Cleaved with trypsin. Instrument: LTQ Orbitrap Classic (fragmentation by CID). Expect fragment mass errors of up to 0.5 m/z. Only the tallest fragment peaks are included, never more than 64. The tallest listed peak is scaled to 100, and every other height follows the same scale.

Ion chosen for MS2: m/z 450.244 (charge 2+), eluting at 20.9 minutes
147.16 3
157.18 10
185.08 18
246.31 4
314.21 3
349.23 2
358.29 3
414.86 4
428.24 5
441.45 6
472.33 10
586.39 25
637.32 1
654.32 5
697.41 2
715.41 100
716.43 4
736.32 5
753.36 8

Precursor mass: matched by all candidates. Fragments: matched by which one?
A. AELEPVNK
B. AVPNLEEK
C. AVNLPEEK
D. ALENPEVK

ALENPEVK, listed as D. Totals of matched b and y ions: 5 for A, 3 for B, 3 for C and 12 for D.

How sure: confident
Annotation: 147.16 y(1) | 246.31 y(2) | 472.33 y(4) | 586.39 y(5) | 715.41 y(6) | 414.86 y(7)++ | 185.08 b(2) | 314.21 b(3) | 428.24 b(4) | 654.32 b(6) | 753.36 b(7) | 697.41 y(6)-H2O | 637.32 b(6)-NH3 | 736.32 b(7)-NH3 | 157.18 a(2) | 441.45 precursor-H2O++ | 716.43 y(6) M+1